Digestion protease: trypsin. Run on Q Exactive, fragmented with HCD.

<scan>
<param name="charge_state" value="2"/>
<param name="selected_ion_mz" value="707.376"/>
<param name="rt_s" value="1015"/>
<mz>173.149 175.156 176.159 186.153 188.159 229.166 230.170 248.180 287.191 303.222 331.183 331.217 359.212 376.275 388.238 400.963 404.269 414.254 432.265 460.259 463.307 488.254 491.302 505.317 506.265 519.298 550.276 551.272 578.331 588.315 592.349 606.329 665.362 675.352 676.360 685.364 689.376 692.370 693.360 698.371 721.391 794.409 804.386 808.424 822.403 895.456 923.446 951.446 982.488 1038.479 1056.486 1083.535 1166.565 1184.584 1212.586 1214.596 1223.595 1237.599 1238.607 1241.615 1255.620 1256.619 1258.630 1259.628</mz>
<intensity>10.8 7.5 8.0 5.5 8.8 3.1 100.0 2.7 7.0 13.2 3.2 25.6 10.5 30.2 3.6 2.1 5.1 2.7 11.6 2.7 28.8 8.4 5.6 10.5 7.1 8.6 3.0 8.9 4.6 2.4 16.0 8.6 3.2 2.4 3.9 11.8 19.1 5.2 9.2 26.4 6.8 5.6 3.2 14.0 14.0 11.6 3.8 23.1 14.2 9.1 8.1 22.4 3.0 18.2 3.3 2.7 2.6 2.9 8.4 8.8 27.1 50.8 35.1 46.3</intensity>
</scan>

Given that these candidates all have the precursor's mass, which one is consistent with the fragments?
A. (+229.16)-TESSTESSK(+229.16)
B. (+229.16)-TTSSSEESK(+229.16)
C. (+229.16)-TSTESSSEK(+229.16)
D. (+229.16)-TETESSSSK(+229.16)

B, namely (+229.16)-TTSSSEESK(+229.16). Match counts for b and y ions: 7 for A, 16 for B, 9 for C and 7 for D.

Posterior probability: 99%
What each peak is: 230.170 is cleaved tag | 303.222 is a1 | 331.217 is b1 | 376.275 is y1 | 404.269 is a2 | 414.254 is b2-H2O | 432.265 is b2 | 463.307 is y2 | 491.302 is a3 | 519.298 is b3 | 578.331 is a4 | 588.315 is b4-H2O | 592.349 is y3 | 606.329 is b4 | 665.362 is a5 | 675.352 is b5-H2O | 693.360 is b5 | 698.371 is prec-H2O++ | 721.391 is y4 | 794.409 is a6 | 804.386 is b6-H2O | 808.424 is y5 | 822.403 is b6 | 895.456 is y6 | 923.446 is a7 | 951.446 is b7 | 982.488 is y7 | 1038.479 is b8 | 1083.535 is y8